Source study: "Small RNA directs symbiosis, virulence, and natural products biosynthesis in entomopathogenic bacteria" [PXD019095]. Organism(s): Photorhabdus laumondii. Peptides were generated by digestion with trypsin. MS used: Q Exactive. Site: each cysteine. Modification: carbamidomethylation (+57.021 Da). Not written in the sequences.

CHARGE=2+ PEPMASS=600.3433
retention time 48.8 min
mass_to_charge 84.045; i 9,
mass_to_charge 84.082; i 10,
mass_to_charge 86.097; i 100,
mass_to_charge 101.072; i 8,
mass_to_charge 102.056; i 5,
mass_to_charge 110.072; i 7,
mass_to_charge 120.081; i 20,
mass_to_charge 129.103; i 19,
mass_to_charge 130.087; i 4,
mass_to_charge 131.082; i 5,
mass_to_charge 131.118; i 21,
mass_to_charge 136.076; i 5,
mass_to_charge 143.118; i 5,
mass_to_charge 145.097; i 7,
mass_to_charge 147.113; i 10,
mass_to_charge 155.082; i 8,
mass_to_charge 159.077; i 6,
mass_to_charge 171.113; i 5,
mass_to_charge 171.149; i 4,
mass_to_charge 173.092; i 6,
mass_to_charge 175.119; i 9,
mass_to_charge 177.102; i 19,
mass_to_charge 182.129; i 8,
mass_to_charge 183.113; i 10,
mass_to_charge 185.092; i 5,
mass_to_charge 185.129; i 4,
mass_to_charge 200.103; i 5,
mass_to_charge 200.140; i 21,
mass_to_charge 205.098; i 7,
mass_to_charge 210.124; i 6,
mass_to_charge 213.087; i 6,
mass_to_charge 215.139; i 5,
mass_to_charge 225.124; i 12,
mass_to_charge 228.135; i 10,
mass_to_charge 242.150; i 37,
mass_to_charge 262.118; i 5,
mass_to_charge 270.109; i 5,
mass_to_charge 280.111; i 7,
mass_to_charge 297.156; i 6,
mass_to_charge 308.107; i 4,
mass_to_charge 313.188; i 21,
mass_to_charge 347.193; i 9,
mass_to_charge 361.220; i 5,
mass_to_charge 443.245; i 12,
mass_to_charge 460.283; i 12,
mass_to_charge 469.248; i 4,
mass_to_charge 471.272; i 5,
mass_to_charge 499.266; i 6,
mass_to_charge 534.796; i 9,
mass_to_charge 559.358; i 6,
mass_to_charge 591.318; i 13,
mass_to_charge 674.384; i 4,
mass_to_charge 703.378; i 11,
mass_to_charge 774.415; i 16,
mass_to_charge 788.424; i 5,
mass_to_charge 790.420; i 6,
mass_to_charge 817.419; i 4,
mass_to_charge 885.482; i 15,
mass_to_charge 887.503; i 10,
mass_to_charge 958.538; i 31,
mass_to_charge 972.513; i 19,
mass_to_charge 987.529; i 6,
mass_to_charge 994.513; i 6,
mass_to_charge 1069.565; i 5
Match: IQALAGWIAEK - 0.99
Mods: none; Molecular formula: C56H90N14O15; Calculated mass: 1198.6710 Da; Precursor mass error: +0.9 ppm; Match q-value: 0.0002; From protein: Glycine--tRNA ligase beta subunit (glyS, Q7MB99); Residues: 368-378; Taxon: Photorhabdus laumondii; Observed mass: 1198.672 Da
Assignments:
86.097,Imm-L/I
242.150,b(2)
958.538,y(9)
313.188,b(3)
129.103,y(1)-H2O
774.415,y(7)
225.124,b(2)-NH3
703.378,y(6)
887.503,y(8)
147.113,y(1)
84.082,Imm-K-NH3
347.193,y(3)
534.796,y(10)-H2O++
84.045,Imm-E-H2O
101.072,Imm-Q
102.056,Imm-E
1069.565,y(10)-NH3
200.103,internal QA
130.087,y(1)-NH3
185.129,internal AL